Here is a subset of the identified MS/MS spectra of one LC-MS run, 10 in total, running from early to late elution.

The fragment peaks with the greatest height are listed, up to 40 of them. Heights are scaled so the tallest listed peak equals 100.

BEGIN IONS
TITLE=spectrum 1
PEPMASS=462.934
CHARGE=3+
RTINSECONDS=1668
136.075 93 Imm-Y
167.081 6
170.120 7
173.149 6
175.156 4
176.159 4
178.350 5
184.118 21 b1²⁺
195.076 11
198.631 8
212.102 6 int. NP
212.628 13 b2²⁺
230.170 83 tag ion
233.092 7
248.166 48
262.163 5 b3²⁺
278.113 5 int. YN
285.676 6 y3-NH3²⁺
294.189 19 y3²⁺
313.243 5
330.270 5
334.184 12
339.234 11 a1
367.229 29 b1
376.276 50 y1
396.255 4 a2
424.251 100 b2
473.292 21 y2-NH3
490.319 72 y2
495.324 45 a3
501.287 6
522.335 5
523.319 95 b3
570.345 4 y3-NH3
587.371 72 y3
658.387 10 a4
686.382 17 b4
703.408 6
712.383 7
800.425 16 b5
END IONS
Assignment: [TMT6plex]-HGVYNPNK[TMT6plex]
Confidence: 99%
Modified residues: a TMT 6/10/11-plex tag on the N-terminus and a TMT 6/10/11-plex tag on K8

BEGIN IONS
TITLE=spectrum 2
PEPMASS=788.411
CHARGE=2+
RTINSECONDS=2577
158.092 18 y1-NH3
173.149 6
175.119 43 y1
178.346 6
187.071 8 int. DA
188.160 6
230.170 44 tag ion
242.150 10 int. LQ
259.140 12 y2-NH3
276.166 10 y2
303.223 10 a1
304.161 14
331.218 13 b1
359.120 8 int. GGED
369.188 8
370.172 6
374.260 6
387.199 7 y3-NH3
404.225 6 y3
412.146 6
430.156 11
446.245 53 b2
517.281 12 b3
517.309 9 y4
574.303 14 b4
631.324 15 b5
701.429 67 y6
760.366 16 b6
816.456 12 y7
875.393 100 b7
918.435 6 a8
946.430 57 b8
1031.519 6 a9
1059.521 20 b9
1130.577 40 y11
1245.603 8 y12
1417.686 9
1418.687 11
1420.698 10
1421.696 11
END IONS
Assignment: [TMT6plex]-TDAGGEDAILQTR
Confidence: 99%
Modified residues: a TMT 6/10/11-plex tag on the N-terminus | Protein: Ubiquitin-like-conjugating enzyme ATG3 (ATG3, Q9NT62)

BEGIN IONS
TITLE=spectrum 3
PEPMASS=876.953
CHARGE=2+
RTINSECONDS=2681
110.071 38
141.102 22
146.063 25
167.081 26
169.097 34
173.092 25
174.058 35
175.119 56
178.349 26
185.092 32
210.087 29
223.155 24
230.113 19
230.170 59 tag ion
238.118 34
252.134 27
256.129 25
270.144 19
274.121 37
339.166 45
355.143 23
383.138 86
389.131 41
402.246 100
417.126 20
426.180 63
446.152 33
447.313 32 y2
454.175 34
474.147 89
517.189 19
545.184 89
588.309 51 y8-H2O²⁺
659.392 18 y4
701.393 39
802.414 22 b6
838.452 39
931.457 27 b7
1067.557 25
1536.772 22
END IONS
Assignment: [TMT6plex]-GESGLEEYPDAK[TMT6plex]
Confidence: 90%
Modified residues: a TMT 6/10/11-plex tag on the N-terminus and a TMT 6/10/11-plex tag on K12 | Protein: Uncharacterized protein KIAA0232 (KIAA0232, Q92628)

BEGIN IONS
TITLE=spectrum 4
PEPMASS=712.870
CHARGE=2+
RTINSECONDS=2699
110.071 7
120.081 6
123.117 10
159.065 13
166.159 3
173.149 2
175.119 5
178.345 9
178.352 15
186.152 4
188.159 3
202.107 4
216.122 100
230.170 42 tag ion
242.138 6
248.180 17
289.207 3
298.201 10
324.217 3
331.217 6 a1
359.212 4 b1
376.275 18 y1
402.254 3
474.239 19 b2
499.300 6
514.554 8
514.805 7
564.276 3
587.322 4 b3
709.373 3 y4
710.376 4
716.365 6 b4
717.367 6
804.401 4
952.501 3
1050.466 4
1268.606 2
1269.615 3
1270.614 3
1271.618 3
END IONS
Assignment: [TMT6plex]-EDLESMDK[TMT6plex]
Confidence: 98%
Modified residues: a TMT 6/10/11-plex tag on the N-terminus and a TMT 6/10/11-plex tag on K8

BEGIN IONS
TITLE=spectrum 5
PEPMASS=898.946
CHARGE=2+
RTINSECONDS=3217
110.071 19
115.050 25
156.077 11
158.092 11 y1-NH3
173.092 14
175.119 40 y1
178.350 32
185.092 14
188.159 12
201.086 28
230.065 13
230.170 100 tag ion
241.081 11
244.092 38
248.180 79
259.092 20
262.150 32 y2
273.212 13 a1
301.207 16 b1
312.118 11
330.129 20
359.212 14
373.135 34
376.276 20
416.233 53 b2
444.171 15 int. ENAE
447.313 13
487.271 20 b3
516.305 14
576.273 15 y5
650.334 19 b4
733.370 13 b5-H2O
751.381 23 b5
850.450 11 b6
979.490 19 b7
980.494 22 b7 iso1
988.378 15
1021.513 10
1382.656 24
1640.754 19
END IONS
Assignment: [TMT6plex]-ADAYTVELENAESR
Confidence: 99%
Modified residues: a TMT 6/10/11-plex tag on the N-terminus | Protein: Nesprin-2 (SYNE2, Q8WXH0)

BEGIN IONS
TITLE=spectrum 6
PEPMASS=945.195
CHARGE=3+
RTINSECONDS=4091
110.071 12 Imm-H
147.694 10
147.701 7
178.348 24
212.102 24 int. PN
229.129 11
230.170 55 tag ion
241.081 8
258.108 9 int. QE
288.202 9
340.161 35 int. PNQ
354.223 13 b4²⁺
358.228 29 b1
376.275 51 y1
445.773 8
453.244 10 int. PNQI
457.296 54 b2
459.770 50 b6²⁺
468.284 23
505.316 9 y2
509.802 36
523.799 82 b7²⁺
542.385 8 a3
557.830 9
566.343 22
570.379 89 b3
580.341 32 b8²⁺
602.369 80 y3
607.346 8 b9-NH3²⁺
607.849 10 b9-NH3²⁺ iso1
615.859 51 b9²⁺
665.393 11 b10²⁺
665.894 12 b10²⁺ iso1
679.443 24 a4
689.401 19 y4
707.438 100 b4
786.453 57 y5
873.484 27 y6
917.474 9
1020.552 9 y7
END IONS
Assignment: [TMT6plex]-QVIHPNQIAVVQEQFSPSPEK[TMT6plex]
Confidence: 99%
Modified residues: a TMT 6/10/11-plex tag on the N-terminus and a TMT 6/10/11-plex tag on K21 | Protein: Citramalyl-CoA lyase, mitochondrial (CLYBL, Q8N0X4)

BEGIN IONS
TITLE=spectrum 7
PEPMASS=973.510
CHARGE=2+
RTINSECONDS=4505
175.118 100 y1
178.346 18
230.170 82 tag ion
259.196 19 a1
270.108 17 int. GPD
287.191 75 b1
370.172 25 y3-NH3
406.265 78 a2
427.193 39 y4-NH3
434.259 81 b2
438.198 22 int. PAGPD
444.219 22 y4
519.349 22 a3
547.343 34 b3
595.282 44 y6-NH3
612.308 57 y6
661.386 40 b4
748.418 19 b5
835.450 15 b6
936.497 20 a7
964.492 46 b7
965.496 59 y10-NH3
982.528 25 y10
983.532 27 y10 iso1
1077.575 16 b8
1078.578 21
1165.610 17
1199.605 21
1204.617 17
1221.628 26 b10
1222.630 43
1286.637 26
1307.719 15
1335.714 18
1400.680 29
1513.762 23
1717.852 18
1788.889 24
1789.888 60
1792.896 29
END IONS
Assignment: [TMT6plex]-GFLNSSELSGLPAGPDR
Confidence: 99%
Modified residues: a TMT 6/10/11-plex tag on the N-terminus | Protein: Elongation factor Ts, mitochondrial (TSFM, P43897)

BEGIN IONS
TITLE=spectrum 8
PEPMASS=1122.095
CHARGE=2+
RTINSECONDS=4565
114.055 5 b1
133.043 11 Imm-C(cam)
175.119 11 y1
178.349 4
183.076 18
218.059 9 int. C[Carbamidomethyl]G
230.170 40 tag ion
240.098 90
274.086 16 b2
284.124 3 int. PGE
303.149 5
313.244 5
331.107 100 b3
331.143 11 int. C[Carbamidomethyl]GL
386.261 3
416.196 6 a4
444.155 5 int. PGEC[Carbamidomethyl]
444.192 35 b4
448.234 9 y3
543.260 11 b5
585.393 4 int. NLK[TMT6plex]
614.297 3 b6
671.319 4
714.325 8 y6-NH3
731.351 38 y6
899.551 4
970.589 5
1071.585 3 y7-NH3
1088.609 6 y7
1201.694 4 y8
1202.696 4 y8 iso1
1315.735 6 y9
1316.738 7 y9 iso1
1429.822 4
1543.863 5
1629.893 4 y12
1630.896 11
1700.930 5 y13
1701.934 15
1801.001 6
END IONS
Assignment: [Acetyl]-AC[Carbamidomethyl]GLVASNLNLK[TMT6plex]PGEC[Carbamidomethyl]LR
Confidence: 99%
Modified residues: acetylation on the N-terminus, carbamidomethylation on C2, a TMT 6/10/11-plex tag on K12 and carbamidomethylation on C16 | Protein: Galectin-1 (LGALS1, P09382)

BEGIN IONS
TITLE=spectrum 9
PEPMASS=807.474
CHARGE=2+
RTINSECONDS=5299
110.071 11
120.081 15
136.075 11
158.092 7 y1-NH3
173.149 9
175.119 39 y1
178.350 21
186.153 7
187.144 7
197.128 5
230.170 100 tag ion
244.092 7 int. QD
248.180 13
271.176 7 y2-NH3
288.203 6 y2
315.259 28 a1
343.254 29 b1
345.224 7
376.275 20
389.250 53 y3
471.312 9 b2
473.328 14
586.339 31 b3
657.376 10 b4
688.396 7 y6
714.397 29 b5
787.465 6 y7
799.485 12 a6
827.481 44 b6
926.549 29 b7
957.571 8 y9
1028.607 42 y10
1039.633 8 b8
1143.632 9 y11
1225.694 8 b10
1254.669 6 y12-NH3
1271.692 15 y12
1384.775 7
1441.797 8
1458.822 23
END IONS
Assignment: [TMT6plex]-IQDAGLVLADTLR
Confidence: 99%
Modified residues: a TMT 6/10/11-plex tag on the N-terminus | Protein: Hydroxyacid-oxoacid transhydrogenase, mitochondrial (ADHFE1, Q8IWW8)

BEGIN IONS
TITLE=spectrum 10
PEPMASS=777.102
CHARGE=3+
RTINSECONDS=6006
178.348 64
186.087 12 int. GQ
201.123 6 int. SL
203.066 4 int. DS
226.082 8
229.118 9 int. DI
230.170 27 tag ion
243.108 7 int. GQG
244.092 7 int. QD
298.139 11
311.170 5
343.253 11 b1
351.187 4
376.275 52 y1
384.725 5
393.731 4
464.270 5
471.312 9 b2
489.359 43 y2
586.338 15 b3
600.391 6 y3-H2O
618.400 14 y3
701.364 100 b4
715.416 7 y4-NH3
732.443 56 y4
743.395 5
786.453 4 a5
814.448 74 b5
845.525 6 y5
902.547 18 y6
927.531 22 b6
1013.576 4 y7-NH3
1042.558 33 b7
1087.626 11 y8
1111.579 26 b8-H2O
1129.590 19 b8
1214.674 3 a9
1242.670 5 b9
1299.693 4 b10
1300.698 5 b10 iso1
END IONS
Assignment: [TMT6plex]-LQDDILDSLGQGINELK[TMT6plex]
Confidence: 99%
Modified residues: a TMT 6/10/11-plex tag on the N-terminus and a TMT 6/10/11-plex tag on K17

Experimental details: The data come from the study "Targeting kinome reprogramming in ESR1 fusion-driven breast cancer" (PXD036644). Species in the dataset: Homo sapiens and Mus musculus. Experimental condition: material: patient-derived xenograft tumor; clinical group: ER-positive breast cancer; fraction: 05. The protease used was trypsin. MS/MS on LTQ Orbitrap, fragmentation by HCD.